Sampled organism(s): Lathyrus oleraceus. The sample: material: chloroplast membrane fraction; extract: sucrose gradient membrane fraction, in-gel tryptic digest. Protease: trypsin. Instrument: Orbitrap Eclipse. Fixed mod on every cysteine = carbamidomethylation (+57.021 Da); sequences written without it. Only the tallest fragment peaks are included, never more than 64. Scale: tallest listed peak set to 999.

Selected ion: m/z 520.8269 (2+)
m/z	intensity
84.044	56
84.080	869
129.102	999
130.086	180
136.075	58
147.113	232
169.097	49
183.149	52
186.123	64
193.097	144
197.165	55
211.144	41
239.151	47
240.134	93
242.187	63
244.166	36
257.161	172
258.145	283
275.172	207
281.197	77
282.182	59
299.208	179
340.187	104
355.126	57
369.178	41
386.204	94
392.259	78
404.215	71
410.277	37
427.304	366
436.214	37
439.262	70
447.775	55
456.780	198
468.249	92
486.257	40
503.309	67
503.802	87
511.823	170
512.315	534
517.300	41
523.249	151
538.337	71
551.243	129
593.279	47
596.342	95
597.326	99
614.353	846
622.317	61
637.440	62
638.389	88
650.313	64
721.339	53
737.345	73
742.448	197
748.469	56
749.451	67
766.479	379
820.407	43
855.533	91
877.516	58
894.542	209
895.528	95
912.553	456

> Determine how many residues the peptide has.
9 residues in total.

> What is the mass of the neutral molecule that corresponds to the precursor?
A neutral mass of 1039.639 Da follows from (m/z − 1.00728) × 2.

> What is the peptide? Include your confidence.
KGLKPLEQK 0.99

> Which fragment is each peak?
84.044  imm(E-H2O)
84.080  imm(K-NH3)
129.102  y1-H2O+
130.086  y1-NH3+
147.113  y1+
169.097  b2-NH3+
183.149  PL-CO internal
186.123  b2+
211.144  PL internal
242.187  LK internal
257.161  y2-H2O+
258.145  y2-NH3+
275.172  y2+
281.197  b3-H2O+
282.182  b3-NH3+
299.208  b3+
340.187  PLE internal
386.204  y3-H2O+
404.215  y3+
410.277  b4-NH3+
427.304  b4+
439.262  b8-NH3++
447.775  b8++
456.780  y8++
468.249  PLEQ internal
511.823  prec-H2O++
512.315  prec-NH3++
517.300  y4+
596.342  y5-H2O+
597.326  y5-NH3+
614.353  y5+
637.440  b6+
742.448  y6+
748.469  b7-H2O+
749.451  b7-NH3+
766.479  b7+
855.533  y7+
877.516  b8-NH3+
894.542  b8+
895.528  y8-NH3+
912.553  y8+

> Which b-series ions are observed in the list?
b2, b3, b4, b6, b7 and b8.

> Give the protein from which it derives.
Phosphatidylglycerophosphatase (KIW84_053241, A0A9D5AG22, Pisum sativum), residues 333 to 341.

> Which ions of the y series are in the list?
y1, y2, y3, y4, y5, y6, y7 and y8.